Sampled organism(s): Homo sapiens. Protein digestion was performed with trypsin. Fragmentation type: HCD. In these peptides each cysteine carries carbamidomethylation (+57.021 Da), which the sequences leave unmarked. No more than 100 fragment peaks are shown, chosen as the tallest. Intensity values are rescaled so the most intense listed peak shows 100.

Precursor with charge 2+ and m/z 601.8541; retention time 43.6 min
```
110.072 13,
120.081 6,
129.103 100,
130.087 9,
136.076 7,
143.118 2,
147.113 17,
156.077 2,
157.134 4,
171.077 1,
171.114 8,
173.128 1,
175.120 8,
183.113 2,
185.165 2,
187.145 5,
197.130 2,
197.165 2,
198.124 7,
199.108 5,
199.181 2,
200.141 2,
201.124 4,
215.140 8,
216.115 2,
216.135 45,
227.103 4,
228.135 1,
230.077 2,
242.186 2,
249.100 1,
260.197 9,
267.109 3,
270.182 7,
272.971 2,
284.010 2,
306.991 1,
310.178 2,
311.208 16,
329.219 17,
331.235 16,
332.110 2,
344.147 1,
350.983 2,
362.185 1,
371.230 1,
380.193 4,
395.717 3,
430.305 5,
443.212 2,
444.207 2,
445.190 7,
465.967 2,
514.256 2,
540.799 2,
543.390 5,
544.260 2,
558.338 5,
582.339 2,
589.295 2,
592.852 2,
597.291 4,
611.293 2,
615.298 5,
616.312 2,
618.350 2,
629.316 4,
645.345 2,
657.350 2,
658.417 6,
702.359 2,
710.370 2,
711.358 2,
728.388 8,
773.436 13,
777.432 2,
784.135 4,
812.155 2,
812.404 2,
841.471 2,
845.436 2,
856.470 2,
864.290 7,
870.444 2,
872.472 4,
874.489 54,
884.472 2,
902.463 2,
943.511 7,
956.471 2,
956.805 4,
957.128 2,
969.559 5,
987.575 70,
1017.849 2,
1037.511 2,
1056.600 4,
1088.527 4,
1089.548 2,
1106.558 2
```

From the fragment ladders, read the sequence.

A precursor at m/z 601.8541 with charge 2+ means a neutral mass of 1201.694 Da.

Starting from water plus a proton (19.018), the y series reads from the C-terminus:
y1 147.113: +128.095 = K
y2 260.197: +113.084 = L/I
y3 331.235: +71.038 = A
y4 430.305: +99.070 = V
y5 543.390: +113.085 = L/I
y6 658.417: +115.027 = perhaps D
y7 773.436: +115.019 = D
y8 874.489: +101.053 = T
y9 987.575: +113.086 = L/I
The gap from the last y ion to the whole peptide (MH+) is 215.13, which corresponds to a gap that could be K + S

b series, reading in from the N-terminus, initial value a proton (1.007):
b2 216.135: +215.128 = a gap that could be K + S
b3 329.219: +113.084 = L/I
b? 872.472: +543.253 = an unresolved gap
b? 943.511: +71.039 = A
b? 1056.600: +113.089 = L/I
Gap from the last b ion to MH+ - H2O: 128.09 = K

From these steps alone: <gap 215.128>LTD<gap 115.027>LVALK. L stands for leucine or isoleucine, which have the same mass.

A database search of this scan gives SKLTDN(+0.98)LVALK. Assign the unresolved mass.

The gap of 215.128 is SK, calculated 215.127.
The gap of 115.027 is N(+0.98), calculated 115.027.
The peptide's calculated mass is 1201.692 Da.

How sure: 0.99
Peak identities: y1 at 147.11, y2 at 260.20, y3 at 331.24, y4 at 430.31, y5 at 543.39, y6 at 658.42, y7 at 773.44, y8 at 874.49, y9 at 987.58, y10++ at 558.34, b2 at 216.14, b3 at 329.22, b8 at 872.47, b9 at 943.51, b10 at 1056.60, y1-H2O at 129.10, y1-NH3 at 130.09, y2-H2O at 242.19, y9-H2O at 969.56, b2-H2O at 198.12, b2-NH3 at 199.11, b3-H2O at 311.21, prec-H2O++ at 592.85, int VA-CO at 143.12, int VA at 171.11, int LT-CO at 187.15, int LT-H2O at 197.13, int LT at 215.14, int TDN(+0.98) at 332.11, int DN(+0.98)L at 344.15, int DN(+0.98)LV at 443.21